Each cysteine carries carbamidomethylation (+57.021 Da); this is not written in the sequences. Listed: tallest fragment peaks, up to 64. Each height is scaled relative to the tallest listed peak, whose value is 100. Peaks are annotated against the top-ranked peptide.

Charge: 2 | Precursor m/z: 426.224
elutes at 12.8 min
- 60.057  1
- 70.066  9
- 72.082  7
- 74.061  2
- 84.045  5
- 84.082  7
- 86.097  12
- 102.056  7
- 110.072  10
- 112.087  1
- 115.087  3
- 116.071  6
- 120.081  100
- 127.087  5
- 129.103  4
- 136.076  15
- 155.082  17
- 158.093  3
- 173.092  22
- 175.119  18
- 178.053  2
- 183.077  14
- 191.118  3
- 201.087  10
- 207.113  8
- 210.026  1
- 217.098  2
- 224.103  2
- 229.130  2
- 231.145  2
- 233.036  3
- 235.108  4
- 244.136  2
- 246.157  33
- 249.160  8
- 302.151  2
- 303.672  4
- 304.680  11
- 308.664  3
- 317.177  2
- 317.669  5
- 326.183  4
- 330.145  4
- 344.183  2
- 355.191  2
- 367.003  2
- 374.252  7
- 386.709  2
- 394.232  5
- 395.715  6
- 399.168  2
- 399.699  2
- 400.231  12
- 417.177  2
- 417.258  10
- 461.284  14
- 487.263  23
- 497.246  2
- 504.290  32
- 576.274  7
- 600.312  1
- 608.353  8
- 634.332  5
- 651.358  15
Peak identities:
| m/z | ion |
|---|---|
| 175.119 | y1 +R |
| 246.157 | y2 +A |
| 417.258 | y3 +K[+43.0058] |
| 504.290 | y4 +S |
| 651.358 | y5 +F |
| 326.183 | y5^2 |
| 201.087 | b2 +EA |
| 158.093 | y1-NH3 |
| 229.130 | y2-NH3 |
| 400.231 | y3-NH3 |
| 487.263 | y4-NH3 |
| 244.136 | y4-NH3^2 |
| 634.332 | y5-NH3 |
| 317.177 | y5-H2O^2 |
| 317.669 | y5-NH3^2 |
| 183.077 | b2-H2O |
| 330.145 | b3-H2O |
| 417.177 | b4-H2O |
| 102.056 | a1 |
| 173.092 | a2 |
| 207.113 | int. FS-CO |
| 217.098 | int. FS-H2O |
| 235.108 | int. FS |
| 84.045 | imm(E-H2O) |
| 112.087 | imm(R-NH3) |
| 120.081 | imm(F) |
Assignment: EAFSK[+43.0058]AR [0.90]
Molecular formula: C36H58N12O12; Theoretical neutral mass: 850.4297 Da; Matched intensity: 63%; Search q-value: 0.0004; Taxon: Candidatus Nitrospira; Observed mass: 850.433 Da; Residues whose order the peaks leave open: E1-A2

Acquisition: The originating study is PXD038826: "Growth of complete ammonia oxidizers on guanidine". Species of origin: Candidatus Nitrospira inopinata. Protein cleavage by trypsin. Acquisition: HCD on Q Exactive HF.